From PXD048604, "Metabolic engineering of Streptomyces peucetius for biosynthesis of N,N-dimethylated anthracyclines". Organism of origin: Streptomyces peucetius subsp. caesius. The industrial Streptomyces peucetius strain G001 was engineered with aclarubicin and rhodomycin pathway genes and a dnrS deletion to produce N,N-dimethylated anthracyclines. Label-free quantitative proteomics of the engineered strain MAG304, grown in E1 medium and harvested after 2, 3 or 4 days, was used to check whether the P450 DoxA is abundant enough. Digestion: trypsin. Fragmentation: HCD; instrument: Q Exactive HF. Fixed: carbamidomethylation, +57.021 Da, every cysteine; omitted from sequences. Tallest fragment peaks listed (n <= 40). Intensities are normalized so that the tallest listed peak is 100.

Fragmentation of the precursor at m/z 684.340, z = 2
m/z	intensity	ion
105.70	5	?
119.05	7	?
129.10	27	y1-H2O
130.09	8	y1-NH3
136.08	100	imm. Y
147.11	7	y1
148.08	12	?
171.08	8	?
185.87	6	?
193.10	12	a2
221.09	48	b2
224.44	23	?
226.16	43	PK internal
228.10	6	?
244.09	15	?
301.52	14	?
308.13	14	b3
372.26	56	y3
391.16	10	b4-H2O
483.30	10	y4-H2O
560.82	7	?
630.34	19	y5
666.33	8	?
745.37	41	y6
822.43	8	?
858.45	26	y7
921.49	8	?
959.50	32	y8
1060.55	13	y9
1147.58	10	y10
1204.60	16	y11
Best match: YGSTTIDEEPKK (confidence 0.99)
Modified residues: none; Theoretical neutral mass: 1366.6616 Da; Explained intensity: 79%; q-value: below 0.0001; Measured neutral mass: 1366.665 Da; Order taken from the database: P10-K11